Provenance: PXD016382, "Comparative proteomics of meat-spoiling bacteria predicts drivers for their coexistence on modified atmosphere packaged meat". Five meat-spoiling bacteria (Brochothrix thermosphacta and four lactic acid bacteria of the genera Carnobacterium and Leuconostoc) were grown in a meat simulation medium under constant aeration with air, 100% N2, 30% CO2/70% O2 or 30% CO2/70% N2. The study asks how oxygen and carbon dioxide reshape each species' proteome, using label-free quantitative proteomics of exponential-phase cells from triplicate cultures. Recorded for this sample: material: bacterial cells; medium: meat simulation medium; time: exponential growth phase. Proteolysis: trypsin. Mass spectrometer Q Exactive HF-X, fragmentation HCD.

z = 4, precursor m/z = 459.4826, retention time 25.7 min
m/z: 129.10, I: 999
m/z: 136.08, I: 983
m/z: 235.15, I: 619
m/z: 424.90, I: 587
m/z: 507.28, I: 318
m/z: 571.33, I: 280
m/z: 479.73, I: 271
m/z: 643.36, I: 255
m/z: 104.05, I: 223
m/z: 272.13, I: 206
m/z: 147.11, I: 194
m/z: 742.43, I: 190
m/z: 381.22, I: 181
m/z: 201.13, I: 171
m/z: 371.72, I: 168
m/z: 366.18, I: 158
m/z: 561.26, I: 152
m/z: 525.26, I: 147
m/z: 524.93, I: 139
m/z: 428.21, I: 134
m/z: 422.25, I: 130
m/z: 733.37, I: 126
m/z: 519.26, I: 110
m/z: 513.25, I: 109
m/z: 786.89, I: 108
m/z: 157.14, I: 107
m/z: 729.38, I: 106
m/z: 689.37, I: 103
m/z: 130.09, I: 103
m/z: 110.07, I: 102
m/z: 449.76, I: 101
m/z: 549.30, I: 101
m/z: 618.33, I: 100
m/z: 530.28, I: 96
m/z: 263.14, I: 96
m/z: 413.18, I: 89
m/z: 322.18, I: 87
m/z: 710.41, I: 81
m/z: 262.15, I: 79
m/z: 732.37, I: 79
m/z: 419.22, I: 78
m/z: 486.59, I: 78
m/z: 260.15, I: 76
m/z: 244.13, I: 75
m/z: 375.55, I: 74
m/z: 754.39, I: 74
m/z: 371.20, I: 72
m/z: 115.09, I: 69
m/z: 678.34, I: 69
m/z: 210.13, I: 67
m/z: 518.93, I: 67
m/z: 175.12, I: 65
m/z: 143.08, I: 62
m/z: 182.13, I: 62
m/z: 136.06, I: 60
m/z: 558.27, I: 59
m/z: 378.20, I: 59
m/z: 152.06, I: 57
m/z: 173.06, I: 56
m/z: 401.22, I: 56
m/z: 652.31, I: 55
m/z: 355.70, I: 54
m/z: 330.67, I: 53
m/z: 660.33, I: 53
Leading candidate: YVDGSGHVVDKETTAEK (90%)
Molecular formula: C78H123N21O30
Calculated mass: 1833.8745 Da
Cleavages seen: 5 of 16
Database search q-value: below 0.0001
Order not shown by the fragments: Y1-V2, G4-K11, T13-E16
Annotation: 110.07 imm. H, 129.10 y1-H2O, 130.09 y1-NH3, 136.08 imm. Y, 147.11 y1, 235.15 a2, 263.14 b2, 272.13 int. VDG, 330.67 y6-H2O^2, 486.59 y14^3, 524.93 y15^3, 525.26 y15^3 M+1, 549.30 y5, 660.33 y6-H2O, 678.34 y6, 729.38 y14^2, 786.89 y15^2